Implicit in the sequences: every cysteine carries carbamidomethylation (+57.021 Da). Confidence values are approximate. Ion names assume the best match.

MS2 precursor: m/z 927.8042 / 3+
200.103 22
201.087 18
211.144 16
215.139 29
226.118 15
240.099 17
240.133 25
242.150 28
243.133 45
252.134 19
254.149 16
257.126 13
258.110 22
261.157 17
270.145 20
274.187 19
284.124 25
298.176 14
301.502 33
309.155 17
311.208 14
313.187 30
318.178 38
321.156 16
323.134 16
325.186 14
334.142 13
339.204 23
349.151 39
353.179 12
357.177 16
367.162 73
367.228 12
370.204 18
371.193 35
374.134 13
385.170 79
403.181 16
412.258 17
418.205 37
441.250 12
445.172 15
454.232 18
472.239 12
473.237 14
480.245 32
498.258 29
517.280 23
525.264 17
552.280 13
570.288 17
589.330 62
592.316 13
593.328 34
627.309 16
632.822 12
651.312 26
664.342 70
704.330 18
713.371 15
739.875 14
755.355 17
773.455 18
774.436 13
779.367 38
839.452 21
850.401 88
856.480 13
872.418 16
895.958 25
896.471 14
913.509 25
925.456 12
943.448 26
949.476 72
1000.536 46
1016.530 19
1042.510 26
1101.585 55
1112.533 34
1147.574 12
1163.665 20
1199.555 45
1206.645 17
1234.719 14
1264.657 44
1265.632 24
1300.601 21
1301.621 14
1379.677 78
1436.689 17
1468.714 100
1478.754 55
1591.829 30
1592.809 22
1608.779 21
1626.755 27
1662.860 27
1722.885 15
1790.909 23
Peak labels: 418.205 y4, 517.280 y5 +V, 664.342 y6 +F, 779.367 y7 +D, 850.401 y8 +A, 949.476 y9 +V, 1112.533 y10 +Y, 1199.555 y11 +S, 1300.601 y12 +T, 1468.714 y14 +PA, 1626.755 y16 +GT, 243.133 b2 +IE, 371.193 b3 +Q, 704.330 b6 +FDA, 872.418 b8 +PA, 943.448 b9 +A, 1042.510 b10 +V, 1608.779 y16-H2O, 353.179 b3-H2O, 925.456 b9-H2O, 215.139 a2, 240.133 internal APA, 242.150 internal AAV, 252.134 internal TPA-H2O, 270.145 internal TPA, 284.124 internal DAP, 339.204 internal PAAV, 357.177 internal PATS
Potential peptides:
* IEQFDAPAAVLGTPATSYVADFVGADR (0.90)
Mods: none; Calculated monoisotopic mass: 2780.3657 Da; Error: +9.0 ppm; Explained intensity: 36%; Bonds covered: 17 of 26; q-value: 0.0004; Order not fixed by the main ion series: I1-E2, F4-A6, P7-A8, G12-T13, P14-A15, G24-R27

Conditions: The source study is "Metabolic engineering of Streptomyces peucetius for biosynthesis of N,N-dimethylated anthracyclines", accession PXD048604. The sample comes from Streptomyces peucetius subsp. caesius. enzyme=trypsin. Recorded with HCD fragmentation (instrument: Q Exactive HF).